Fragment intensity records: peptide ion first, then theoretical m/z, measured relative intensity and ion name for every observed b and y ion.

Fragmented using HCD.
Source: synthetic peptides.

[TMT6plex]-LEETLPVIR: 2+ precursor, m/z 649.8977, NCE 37
175.119, int 0.88 y1 / 288.203, int 0.08 y2 / 343.254, int 0.28 b1 / 387.271, int 0.02 y3 / 472.297, int 0.26 b2 / 484.324, int 0.25 y4 / 597.408, int 0.10 y5 / 601.339, int 0.29 b3 / 698.456, int 0.28 y6 / 702.387, int 0.71 b4 /
815.471, int 1.00 b5 / 827.499, int 0.28 y7 / 912.524, int 0.15 b6 / 956.541, int 0.41 y8 / 1011.592, int 0.34 b7 / 1124.676, int 0.18 b8

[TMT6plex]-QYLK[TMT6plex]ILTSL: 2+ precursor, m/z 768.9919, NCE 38
132.102, int 0.01 y1 / 219.134, int 0.07 y2 / 320.182, int 0.03 y3 / 358.229, int 0.48 b1 / 496.321, int 0.79 b4^2 / 521.292, int 0.29 b2 / 552.863, int 0.96 b5^2 / 609.405, int 1.00 b6^2 / 634.376, int 0.26 b3 / 659.929, int 0.65 b7^2 /
703.445, int 0.24 b8^2 / 903.608, int 0.13 y6 / 991.634, int 0.06 b4 / 1016.692, int 0.10 y7 / 1104.718, int 0.03 b5 / 1179.755, int 0.15 y8 / 1217.802, int 0.03 b6

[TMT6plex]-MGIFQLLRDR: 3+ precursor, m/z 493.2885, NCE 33
175.119, int 0.97 y1 / 223.627, int 0.02 y3^2 / 280.169, int 0.05 y4^2 / 290.146, int 0.10 y2 / 336.711, int 0.07 y5^2 / 361.211, int 0.06 b1 / 400.741, int 0.05 y6^2 / 418.232, int 0.21 b2 / 446.247, int 0.03 y3 / 474.275, int 0.12 y7^2 /
530.817, int 0.01 y8^2 / 531.316, int 0.90 b3 / 559.331, int 0.24 y4 / 594.860, int 0.09 b8^2 / 652.373, int 1.00 b9^2 / 672.415, int 0.04 y5 / 678.385, int 0.28 b4 / 800.474, int 0.01 y6 / 806.443, int 0.17 b5 / 919.527, int 0.04 b6